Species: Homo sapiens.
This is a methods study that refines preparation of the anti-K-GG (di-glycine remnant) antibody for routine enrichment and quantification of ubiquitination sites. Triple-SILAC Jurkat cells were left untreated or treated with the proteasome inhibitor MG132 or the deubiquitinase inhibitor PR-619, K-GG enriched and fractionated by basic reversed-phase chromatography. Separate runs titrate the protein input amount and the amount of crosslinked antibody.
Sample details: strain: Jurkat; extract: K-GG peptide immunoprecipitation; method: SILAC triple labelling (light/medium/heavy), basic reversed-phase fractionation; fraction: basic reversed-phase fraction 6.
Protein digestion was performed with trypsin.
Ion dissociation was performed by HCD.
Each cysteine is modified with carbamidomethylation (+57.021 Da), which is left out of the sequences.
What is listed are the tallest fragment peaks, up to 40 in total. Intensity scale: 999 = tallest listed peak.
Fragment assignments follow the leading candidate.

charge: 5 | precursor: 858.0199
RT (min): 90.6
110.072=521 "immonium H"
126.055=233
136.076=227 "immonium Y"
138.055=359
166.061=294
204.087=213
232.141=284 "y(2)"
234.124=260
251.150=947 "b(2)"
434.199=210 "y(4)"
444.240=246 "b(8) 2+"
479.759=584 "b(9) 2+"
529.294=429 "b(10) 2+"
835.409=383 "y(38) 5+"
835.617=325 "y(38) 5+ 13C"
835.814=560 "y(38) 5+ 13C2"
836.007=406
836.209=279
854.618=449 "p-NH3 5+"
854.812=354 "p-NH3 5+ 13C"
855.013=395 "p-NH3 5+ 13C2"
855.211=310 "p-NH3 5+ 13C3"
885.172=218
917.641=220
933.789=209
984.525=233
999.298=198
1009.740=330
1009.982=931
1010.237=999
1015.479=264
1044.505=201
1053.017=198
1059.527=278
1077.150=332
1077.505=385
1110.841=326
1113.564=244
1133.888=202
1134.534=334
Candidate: IHATDVLHAVWYLTTRPVPGLQQIHNGCGTGNETDSDGR, 60%